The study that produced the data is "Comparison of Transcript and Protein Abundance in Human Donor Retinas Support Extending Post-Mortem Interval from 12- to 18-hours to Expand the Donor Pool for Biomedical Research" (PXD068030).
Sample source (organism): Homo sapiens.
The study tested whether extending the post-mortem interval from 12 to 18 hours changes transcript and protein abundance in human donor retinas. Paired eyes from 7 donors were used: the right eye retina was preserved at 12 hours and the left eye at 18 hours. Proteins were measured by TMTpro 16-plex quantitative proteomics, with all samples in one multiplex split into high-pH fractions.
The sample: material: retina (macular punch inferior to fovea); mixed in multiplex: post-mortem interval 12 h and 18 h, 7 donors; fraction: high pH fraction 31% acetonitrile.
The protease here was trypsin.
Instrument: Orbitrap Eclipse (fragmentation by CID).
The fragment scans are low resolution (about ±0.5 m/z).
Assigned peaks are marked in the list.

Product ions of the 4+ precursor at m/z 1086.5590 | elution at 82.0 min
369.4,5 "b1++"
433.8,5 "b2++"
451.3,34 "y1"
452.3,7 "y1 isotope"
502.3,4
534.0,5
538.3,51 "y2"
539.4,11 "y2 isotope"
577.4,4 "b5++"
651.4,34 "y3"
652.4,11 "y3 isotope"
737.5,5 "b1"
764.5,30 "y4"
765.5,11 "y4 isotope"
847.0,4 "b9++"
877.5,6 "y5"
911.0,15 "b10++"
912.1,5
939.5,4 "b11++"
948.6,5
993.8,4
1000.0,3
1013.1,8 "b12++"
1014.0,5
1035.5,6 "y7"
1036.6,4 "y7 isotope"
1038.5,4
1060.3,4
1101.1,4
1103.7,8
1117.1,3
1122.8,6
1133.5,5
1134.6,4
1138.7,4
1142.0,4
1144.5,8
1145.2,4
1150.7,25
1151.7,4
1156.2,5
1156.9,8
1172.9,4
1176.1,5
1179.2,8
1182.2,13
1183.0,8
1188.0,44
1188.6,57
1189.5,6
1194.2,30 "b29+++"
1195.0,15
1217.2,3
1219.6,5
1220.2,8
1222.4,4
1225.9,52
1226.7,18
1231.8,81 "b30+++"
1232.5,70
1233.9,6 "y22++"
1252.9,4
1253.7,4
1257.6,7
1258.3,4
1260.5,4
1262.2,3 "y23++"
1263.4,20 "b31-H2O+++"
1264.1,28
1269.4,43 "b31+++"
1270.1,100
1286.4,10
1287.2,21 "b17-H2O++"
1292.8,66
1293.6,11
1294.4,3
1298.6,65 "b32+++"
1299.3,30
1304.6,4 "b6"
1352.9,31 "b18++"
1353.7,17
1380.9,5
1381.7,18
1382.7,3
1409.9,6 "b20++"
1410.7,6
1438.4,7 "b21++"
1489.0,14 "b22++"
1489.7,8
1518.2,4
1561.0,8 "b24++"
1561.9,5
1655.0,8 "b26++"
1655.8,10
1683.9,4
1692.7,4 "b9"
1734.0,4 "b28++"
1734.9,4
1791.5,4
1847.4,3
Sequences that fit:
- [TMTpro]-K[TMTpro]EAESC[Trioxidation]DC[Carbamidomethyl]LQGFQLTHSLGGGTGSGMGTLLISK[TMTpro] [0.45]
- [TMTpro]-K[TMTpro]EAESC[Trioxidation]DC[Carbamidomethyl]LQGFQLTHSLGGGTGSGMGTLLLSK[TMTpro] [0.45]
Neutral mass: 4342.207 Da